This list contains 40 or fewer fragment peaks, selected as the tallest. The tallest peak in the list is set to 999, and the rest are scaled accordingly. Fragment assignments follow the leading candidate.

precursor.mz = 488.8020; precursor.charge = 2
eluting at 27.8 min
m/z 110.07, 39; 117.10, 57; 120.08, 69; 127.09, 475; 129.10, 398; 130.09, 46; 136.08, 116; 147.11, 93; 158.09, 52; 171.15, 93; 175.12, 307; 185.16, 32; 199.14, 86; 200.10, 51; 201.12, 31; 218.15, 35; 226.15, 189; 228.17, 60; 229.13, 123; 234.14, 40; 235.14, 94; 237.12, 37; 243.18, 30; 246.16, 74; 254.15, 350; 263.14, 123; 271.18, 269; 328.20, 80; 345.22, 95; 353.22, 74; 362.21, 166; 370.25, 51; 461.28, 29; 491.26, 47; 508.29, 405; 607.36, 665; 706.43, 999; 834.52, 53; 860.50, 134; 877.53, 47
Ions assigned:
m/z 706.43: y6
m/z 607.36: y5
m/z 508.29: y4
m/z 254.15: b2-17
m/z 175.12: y1
m/z 271.18: b2
m/z 226.15: b4-18^2+
m/z 362.21: int VVY
m/z 263.14: int VY
m/z 229.13: y2-17
m/z 136.08: Imm-Y
m/z 345.22: y3
m/z 235.14: int VY-28
m/z 171.15: int VV-28
m/z 199.14: int VV
m/z 328.20: y3-17
m/z 353.22: b3-17
m/z 246.16: y2
m/z 228.17: int KV
m/z 834.52: y7
m/z 158.09: y1-17
m/z 370.25: b3
m/z 491.26: y4-17
m/z 243.18: a2
m/z 461.28: int VVYV
Assignment: [Carbamyl]-VKVVYVAR
Certainty: 99%
Other possibilities: none in contention
Monoisotopic mass: 975.5866 Da
Bonds covered: 7 of 7
Residues the ladder does not order: none

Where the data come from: organism=Homo sapiens. Recorded for this sample: clinical group: histologically normal; time: adult; material: monocytes; extract: SDS-PAGE gel protein fractionation; method: gel fractionation, LTQ Orbitrap Velos; fraction: 10. The protein sample was treated with trypsin for digestion. Fragmented using HCD.